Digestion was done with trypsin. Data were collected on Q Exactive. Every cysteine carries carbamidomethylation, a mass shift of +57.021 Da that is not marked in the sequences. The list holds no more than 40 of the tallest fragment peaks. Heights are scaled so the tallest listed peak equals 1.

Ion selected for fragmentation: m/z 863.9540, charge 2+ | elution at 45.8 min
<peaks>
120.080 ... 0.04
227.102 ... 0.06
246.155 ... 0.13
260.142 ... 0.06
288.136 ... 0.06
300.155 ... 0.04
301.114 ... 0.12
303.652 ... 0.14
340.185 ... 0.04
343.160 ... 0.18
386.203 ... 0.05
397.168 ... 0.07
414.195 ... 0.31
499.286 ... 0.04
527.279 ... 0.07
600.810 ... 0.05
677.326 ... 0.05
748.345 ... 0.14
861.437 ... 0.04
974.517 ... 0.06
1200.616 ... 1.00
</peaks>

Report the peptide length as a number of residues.
Number of residues: 16.

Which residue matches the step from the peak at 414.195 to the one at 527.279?
Gap 113.084: leucine or isoleucine (L/I), residue mass 113.084.

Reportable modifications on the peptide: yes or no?
None to report.

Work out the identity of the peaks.
227.102 (internal PE) | 246.155 (y2) | 300.155 (internal DAL) | 301.114 (internal NDA) | 340.185 (internal LPE) | 343.160 (b3) | 386.203 (a4) | 397.168 (b4-NH3) | 414.195 (b4) | 499.286 (a5) | 527.279 (b5) | 600.810 (y11^2) | 677.326 (y6) | 748.345 (y7) | 861.437 (y8) | 974.517 (y9) | 1200.616 (y11)

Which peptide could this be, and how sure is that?
LNDALPELLASQTDAR
Posterior probability: 99%

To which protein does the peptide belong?
Type VI secretion system membrane subunit TssM (WJ33_08155, A0A118HJG5, Burkholderia ubonensis), residues 342 to 357; the same sequence is also encoded elsewhere (other genes: 12).

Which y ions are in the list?
y2, y6, y7, y8, y9 and y11.